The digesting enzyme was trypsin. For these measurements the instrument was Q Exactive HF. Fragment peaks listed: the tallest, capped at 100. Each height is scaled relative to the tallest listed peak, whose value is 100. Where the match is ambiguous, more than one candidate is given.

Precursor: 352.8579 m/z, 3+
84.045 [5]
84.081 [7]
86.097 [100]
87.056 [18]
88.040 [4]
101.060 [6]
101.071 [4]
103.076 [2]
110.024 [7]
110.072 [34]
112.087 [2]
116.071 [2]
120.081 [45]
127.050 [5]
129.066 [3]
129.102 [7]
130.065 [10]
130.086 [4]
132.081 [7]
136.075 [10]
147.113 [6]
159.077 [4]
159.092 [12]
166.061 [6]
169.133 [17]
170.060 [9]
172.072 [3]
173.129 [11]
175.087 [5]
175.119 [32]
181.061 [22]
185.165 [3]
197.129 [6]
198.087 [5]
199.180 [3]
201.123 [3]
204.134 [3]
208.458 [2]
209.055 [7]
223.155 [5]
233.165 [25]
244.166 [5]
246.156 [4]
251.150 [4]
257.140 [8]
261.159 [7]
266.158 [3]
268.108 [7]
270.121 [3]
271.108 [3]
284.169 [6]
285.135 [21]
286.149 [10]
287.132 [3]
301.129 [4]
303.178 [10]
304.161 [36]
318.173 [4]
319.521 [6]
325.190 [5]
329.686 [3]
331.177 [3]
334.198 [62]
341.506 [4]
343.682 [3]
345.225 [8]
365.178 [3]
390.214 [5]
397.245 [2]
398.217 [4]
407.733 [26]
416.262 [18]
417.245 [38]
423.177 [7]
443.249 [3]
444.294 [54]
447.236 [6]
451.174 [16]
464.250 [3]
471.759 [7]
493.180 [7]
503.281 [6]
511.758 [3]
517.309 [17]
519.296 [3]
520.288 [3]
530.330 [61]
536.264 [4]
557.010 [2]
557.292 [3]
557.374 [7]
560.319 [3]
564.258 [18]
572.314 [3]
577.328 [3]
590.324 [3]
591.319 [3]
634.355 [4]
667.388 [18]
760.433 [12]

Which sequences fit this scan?
- NGAFHLLER 99%

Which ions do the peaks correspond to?
L/I immonium (86.097), y5(2+) (334.198), y4 (530.330), F immonium (120.081), y3 (417.245), y2 (304.161), H immonium (110.072), y1 (175.119), y6(2+) (407.733), int(FH) (285.135), a1 (87.056), y5 (667.388), y2-H2O (286.149), int(FH-CO) (257.140), y8(2+) (471.759), E-H2O immonium (84.045), int(HL-CO) (223.155), y5-H2O(2+) (325.190), int(GA-CO) (101.071), int(HL) (251.150), int(FHL) (398.217), b2 (172.072), y2-NH3 (287.132), int(GA) (129.066), y7(2+) (443.249), R-NH3 immonium (112.087)

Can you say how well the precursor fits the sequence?
The error is +0.6 ppm relative to the theoretical m/z of 352.8577.

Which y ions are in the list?
y1, y2, y3, y4, y5, y6, y7 and y8.

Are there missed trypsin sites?
No site was missed.

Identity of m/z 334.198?
For m/z 334.198, the assignment is y5(2+): the last 5 residues (HLLER), charge 2+.